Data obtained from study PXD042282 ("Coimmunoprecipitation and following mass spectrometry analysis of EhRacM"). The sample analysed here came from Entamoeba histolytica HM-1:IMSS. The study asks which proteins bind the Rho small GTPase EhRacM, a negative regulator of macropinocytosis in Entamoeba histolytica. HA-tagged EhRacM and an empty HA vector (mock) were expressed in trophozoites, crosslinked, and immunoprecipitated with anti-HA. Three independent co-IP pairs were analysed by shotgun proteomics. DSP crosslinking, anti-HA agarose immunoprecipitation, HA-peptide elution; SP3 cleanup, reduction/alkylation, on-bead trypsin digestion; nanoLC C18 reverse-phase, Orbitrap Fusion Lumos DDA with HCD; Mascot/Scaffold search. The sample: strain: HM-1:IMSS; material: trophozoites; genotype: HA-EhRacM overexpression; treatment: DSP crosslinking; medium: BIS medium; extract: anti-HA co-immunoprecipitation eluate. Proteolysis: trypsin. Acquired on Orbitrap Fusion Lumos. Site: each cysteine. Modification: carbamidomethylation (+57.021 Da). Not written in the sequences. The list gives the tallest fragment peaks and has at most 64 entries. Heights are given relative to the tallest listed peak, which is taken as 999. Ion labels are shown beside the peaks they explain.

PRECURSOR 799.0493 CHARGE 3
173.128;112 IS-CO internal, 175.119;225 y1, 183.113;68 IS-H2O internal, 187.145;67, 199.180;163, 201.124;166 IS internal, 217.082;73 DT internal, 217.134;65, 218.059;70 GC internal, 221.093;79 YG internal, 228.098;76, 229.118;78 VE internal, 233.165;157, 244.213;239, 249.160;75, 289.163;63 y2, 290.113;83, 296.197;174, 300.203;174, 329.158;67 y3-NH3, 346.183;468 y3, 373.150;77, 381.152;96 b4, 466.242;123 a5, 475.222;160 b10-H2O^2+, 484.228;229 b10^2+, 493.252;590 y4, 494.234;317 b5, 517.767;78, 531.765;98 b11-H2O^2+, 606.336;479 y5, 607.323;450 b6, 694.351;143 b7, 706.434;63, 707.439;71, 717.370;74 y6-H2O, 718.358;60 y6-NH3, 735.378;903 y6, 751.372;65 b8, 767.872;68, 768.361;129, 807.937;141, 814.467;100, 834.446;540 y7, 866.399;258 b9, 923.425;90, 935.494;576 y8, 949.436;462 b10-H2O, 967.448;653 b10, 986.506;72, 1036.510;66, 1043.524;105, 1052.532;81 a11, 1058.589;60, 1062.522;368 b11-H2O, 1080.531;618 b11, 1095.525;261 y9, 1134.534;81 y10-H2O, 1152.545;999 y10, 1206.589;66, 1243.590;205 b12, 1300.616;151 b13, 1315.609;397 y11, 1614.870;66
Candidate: AGDHLISGDTLYGCTVELFGNR, 99%
Mods: only the fixed ones; Molecular formula: C103H159N29O35S; Precursor mass error: -0.6 ppm; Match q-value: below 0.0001; Source protein: Methionine gamma-lyase (EHI_142250, A0A8U0WPT3); Organism: Entamoeba histolytica; Observed mass: 2394.126 Da; Residues whose order the peaks leave open: A1-H4